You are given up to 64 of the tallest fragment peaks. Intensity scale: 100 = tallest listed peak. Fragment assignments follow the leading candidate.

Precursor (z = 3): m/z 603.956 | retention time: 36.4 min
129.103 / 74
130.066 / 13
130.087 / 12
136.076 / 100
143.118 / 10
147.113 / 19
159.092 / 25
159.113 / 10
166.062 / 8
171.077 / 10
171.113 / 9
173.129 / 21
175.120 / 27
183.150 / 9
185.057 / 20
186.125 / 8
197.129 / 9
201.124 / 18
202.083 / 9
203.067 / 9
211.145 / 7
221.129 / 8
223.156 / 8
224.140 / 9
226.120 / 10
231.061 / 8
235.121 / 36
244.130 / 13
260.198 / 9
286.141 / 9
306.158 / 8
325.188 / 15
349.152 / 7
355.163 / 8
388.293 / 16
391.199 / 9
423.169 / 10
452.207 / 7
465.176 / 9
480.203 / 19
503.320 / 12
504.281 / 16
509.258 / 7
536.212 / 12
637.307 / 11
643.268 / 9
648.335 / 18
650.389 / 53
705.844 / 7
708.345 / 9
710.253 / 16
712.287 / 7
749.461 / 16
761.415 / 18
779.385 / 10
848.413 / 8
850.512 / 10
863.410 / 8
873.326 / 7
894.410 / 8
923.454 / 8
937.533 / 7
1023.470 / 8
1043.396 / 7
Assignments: 129.103 [y1-H2O] | 130.087 [y1-NH3] | 136.076 [imm Y] | 147.113 [y1] | 203.067 [a2] | 231.061 [b2] | 260.198 [y2] | 306.158 [PHA internal] | 388.293 [y3] | 391.199 [FDK internal] | 465.176 [b4] | 480.203 [PHAC[Propionamide] internal] | 503.320 [y4] | 504.281 [FDKL internal] | 536.212 [b5] | 643.268 [PHAC[Propionamide]Y internal] | 650.389 [y5] | 710.253 [b6] | 749.461 [y6] | 850.512 [y7] | 873.326 [b7] | 937.533 [y8] | 1043.396 [b9-H2O]
Best match: DDPHAC[Propionamide]YSTVFDKLK (0.99)
Mods: propionamide on C6
Monoisotopic mass: 1808.8403 Da
Explained intensity: 49%
Bonds covered: 12 of 14
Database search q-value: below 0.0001
Measured neutral mass: 1808.846 Da
Stretches of unproven order: P3-H4

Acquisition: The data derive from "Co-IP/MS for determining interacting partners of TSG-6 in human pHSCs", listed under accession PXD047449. Sample from Homo sapiens. Serum-starved human primary hepatic stellate cells treated with 20 ng/ml His-tagged recombinant TSG-6 or PBS; lysates immunoprecipitated with anti-His, protein A/G beads, SDS-PAGE; nanoLC C18 reversed-phase, Orbitrap Exploris 240 data-dependent MS/MS. Sample details: material: primary hepatic stellate cells; treatment: vehicle (PBS); time: 1 h; extract: anti-His tag co-immunoprecipitation. Cleaved with trypsin. The peptide ions were fragmented by HCD.